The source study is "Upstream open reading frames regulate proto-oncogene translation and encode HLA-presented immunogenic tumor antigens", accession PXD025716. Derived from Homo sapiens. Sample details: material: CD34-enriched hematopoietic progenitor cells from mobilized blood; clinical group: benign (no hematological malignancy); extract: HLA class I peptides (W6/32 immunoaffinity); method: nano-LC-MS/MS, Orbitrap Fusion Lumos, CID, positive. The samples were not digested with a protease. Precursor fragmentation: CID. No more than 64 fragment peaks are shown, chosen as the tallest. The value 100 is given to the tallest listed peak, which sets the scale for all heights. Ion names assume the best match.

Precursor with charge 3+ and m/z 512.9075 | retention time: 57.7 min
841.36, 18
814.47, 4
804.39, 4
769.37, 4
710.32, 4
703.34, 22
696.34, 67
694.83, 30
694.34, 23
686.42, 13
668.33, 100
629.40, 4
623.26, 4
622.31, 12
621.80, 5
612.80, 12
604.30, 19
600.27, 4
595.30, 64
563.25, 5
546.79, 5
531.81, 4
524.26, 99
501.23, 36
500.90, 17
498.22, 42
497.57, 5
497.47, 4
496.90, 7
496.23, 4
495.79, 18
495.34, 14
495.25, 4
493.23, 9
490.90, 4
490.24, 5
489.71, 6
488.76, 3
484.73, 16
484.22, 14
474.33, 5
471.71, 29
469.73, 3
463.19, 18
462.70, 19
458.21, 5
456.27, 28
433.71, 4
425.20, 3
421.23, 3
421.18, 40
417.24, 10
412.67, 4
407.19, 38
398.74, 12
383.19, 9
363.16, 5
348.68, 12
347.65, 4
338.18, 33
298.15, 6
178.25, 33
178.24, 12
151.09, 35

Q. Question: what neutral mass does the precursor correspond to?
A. Neutral mass = 3 × (m/z − 1.00728) = 1535.701 Da.

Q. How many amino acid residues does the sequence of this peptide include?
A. Peptide length = 11 residues.

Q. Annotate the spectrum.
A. 524.26 (y(3)), 696.34 (y(5)), 595.30 (y(4)), 498.22 (b(8)-H2O^2+), 421.18 (b(6)^2+), 338.18 (y(2)), 471.71 (b(7)^2+), 703.34 (y(10)^2+), 462.70 (b(7)-H2O^2+), 463.19 (b(7)-NH3^2+), 841.36 (b(6)), 348.68 (y(5)^2+), 612.80 (y(9)-H2O^2+), 298.15 (y(4)^2+), 621.80 (y(9)^2+), 563.25 (internal YRNE), 412.67 (b(6)-NH3^2+), 347.65 (b(5)^2+), 600.27 (b(9)^2+)

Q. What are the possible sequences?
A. MYRNEFTAWYR 0.99
Likely interfering peptide: LPQGIVREL/2 at m/z 512.81, with 417.24 (y(3)), 629.40 (y(5)), 686.42 (y(6)), 814.47 (y(7))